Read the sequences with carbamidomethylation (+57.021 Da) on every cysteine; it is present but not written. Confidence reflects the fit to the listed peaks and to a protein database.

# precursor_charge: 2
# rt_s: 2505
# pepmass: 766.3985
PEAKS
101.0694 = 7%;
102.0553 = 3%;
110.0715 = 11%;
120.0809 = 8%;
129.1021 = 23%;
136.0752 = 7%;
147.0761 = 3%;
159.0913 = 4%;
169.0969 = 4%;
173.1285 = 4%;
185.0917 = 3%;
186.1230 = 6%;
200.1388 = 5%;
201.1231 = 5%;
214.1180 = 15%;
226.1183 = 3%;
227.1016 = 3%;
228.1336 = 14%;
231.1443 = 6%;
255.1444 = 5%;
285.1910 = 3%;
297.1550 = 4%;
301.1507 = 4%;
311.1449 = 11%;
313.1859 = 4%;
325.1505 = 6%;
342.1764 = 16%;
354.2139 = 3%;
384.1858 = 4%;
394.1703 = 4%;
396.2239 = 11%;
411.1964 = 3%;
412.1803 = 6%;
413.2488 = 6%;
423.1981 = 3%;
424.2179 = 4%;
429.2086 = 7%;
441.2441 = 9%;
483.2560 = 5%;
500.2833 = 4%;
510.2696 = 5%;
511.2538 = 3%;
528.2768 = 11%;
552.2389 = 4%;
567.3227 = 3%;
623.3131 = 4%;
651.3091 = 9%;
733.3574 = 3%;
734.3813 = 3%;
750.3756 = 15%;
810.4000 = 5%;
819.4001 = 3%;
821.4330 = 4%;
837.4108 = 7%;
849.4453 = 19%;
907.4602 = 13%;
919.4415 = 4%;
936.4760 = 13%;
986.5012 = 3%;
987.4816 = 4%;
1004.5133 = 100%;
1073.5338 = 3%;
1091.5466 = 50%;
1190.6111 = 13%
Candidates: {"GGVQVSPPNENVVVH": "99%"}
PTMs: none
Molecular formula: C66H106N20O22
Monoisotopic mass: 1530.7791 Da
Bonds covered: 9 of 14
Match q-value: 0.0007
Order not fixed by the main ion series: G1-V3, N9-E10, N11-V12, V14-H15
Annotation:
255.1444: y2
354.2139: y3
567.3227: y5
810.4000: y7
907.4602: y8
1004.5133: y9
1091.5466: y10
1190.6111: y11
214.1180: b3
342.1764: b4
441.2441: b5
528.2768: b6
986.5012: y9-H2O
987.4816: y9-NH3
1073.5338: y10-H2O
325.1505: b4-NH3
424.2179: b5-NH3
510.2696: b6-H2O
511.2538: b6-NH3
819.4001: b9-NH3
186.1230: a3
413.2488: a5
500.2833: a6
185.0917: internal-SP
200.1388: internal-VQ-CO
228.1336: internal-VQ
313.1859: internal-NVV
552.2389: internal-PPNEN
651.3091: internal-PPNENV
101.0694: Imm-Q
102.0553: Imm-E
110.0715: Imm-H

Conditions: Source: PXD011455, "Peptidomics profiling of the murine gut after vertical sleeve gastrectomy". Sample organism: Mus musculus. Experimental condition: extract: 80% acetonitrile supernatant, HLB solid phase extraction, reduced and alkylated peptides. Undigested sample; no protease applied. Instrument of acquisition: Q Exactive.